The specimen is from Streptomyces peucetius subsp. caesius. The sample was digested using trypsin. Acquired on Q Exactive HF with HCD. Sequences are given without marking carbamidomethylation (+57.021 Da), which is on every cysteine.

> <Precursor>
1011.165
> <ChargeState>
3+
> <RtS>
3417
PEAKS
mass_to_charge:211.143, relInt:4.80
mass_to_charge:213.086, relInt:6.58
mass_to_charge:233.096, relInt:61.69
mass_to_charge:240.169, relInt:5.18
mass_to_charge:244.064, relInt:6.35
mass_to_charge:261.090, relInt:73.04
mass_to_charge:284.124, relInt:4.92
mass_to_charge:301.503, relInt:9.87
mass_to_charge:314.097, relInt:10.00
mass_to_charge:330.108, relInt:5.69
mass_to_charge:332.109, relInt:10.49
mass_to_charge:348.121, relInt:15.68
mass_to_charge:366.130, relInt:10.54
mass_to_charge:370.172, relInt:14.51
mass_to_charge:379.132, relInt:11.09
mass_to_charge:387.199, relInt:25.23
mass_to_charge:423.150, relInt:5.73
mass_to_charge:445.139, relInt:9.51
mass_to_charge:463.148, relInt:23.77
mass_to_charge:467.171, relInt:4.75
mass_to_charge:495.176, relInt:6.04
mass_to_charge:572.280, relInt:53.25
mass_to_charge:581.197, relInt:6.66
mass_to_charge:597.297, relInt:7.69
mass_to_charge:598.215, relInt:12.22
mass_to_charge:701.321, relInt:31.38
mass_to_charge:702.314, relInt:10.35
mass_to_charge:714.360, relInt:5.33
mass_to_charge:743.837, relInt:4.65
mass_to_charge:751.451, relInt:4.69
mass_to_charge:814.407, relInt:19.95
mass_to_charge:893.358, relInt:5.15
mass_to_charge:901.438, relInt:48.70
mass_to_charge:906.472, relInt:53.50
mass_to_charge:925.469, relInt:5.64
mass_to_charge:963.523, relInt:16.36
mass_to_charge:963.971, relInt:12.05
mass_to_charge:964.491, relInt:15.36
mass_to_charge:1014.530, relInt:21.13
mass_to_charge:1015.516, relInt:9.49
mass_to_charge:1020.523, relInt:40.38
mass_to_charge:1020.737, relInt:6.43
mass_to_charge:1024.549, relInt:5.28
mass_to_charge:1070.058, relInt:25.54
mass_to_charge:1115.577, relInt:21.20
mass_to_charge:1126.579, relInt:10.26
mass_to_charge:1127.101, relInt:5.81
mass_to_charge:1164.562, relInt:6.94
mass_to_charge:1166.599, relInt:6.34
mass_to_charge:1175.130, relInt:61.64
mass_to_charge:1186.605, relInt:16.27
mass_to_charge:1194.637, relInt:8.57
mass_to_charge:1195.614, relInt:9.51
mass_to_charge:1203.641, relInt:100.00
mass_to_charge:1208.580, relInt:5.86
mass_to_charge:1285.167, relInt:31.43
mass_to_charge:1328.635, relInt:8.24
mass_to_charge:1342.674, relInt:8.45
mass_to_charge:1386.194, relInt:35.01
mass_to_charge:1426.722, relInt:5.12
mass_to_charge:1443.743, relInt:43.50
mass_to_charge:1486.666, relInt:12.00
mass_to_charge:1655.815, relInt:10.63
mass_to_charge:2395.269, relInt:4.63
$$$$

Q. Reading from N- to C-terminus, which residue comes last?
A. Arginine, written R.

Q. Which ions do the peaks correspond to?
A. 387.199 y3 +PDR | 572.280 y5 +GQ | 701.321 y6 +E | 814.407 y7 +I | 901.438 y8 +S | 1014.530 y9 +L | 1115.577 y10 +T | 1186.605 y11 +A | 1443.743 y14 +GSL | 1655.815 y16 +PD | 906.472 y17^2+ +R | 963.971 y18^2+ +D | 1020.523 y19^2+ +L | 1070.058 y20^2+ +V | 1175.130 y22^2+ +PI | 1203.641 y23^2+ +G | 1285.167 y24^2+ +Y | 1342.674 y25^2+ +D | 1386.194 y26^2+ +S | 261.090 b2 +ME | 348.121 b3 +S | 463.148 b4 +D | 893.358 b8 | 370.172 y3-NH3 | 1426.722 y14-NH3 | 1166.599 y22-NH3^2+ | 1194.637 y23-H2O^2+ | 330.108 b3-H2O | 445.139 b4-H2O | 233.096 a2 | 211.143 internal-PI | 213.086 internal-PD | 314.097 internal-ESD-H2O | 332.109 internal-ESD | 366.130 internal-SDY | 423.150 internal-SDYG | 495.176 internal-ESDY

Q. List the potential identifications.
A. MESDYGPIVLDRPDGSLATLSIEGQPDR - very strong

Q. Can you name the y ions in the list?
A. y3, y5, y6, y7, y8, y9, y10, y11, y14, y16, y17, y18, y19, y20, y22, y23, y24, y25 and y26.

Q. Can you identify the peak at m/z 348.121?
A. The ion observed at m/z 348.121 is b3. It represents the first 3 residues (MES), charge 1+.

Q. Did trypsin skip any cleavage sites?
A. None.